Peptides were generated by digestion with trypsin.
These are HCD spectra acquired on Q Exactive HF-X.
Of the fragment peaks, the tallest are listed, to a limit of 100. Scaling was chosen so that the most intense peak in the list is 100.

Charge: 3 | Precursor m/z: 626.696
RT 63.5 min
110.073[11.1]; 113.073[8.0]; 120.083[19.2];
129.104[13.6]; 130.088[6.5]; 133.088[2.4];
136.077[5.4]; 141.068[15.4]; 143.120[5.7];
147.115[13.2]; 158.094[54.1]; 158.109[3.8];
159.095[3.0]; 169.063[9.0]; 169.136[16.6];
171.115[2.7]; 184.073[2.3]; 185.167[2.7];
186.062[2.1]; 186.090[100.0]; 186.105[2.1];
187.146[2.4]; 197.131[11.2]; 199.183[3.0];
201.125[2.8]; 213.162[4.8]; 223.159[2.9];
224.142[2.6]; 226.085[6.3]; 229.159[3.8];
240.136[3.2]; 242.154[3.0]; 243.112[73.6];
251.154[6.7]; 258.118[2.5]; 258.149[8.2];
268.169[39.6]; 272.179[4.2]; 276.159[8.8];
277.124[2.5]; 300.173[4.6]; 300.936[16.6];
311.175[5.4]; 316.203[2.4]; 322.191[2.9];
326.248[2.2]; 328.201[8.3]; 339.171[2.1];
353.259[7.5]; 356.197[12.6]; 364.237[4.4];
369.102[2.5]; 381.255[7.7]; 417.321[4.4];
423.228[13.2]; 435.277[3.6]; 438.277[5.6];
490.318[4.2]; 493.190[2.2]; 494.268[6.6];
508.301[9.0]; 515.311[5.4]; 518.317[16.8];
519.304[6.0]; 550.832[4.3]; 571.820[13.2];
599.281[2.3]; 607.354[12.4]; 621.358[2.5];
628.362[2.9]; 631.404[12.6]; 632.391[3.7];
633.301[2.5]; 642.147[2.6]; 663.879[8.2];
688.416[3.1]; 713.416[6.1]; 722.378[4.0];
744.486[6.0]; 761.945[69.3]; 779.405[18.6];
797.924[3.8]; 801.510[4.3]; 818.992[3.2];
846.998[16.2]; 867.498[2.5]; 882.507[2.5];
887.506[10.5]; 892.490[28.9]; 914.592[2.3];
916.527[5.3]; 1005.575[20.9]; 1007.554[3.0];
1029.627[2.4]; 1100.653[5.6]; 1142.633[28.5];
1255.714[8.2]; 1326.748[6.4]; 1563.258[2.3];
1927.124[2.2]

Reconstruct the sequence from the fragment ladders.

The precursor m/z of 626.696 at charge 3+ translates to a neutral mass of 1877.066 Da.

y-ion ladder, read starting at the C-terminus, from H2O plus a proton (19.018):
y1 147.115: +128.097 = K
y2 276.159: +129.044 = E
y3 423.228: +147.069 = F
y4 494.268: +71.040 = A
y5 607.354: +113.086 = L/I
y6 722.378: +115.024 = D
y7 779.405: +57.027 = G
y8 892.490: +113.085 = L/I
y9 1005.575: +113.085 = L/I
y10 1142.633: +137.058 = H
y11 1255.714: +113.081 = L/I
y12 1326.748: +71.034 = A
Spacing between the final y ion and MH+: 551.33 = an unassigned stretch

Start at 1.007 (a proton) and follow the b series from the N-terminus:
b2 186.090: +185.083 = a gap that fits A + N, or G + Q (order open)
b3 243.112: +57.022 = G
b4 356.197: +113.085 = L/I

From b 356.197, y 1326.748 and the neutral mass: 196.14 = a gap that fits P + V (order open)

That gives <gap 185.083>GL<gap 196.14>ALHLLGDLAFEK; these steps do not settle the rest. I and L are not distinguished.

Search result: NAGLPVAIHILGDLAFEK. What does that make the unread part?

185.083 = NA (calculated 185.080)
196.14 = PV (calculated 196.121)
Its calculated mass is 1877.041 Da, and the precursor gives 1877.066.

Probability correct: 0.99
Assignments:
186.09	b2
243.11	b3
761.95	y14^2
158.09	a2
268.17	int(GLP)
892.49	y8
1142.63	y10
1005.58	y9
120.08	Imm-F
779.41	y7
518.32	int(PVAIH)
169.14	int(PV-CO)
847.00	y16^2
129.10	y1-H2O
147.12	y1
423.23	y3
571.82	y10^2
631.40	int(PVAIHI)
356.20	b4
607.35	y5
197.13	int(PV)
110.07	Imm-H
169.06	b2-NH3
276.16	y2
328.20	a4
663.88	y12^2
1255.71	y11
258.15	y2-H2O
381.26	int(LPVA)
251.15	int(IH)
494.27	y4
130.09	y1-NH3
1326.75	y12
226.09	b3-NH3
713.42	y13^2
143.12	int(GL-CO)
364.24	int(IHI)
722.38	y6
435.28	int(AIHI)
242.15	int(AGL)
223.16	int(IH-CO)
322.19	int(AIH)
628.36	y11^2
171.12	int(GL)
882.51	y17^2
339.17	b4-NH3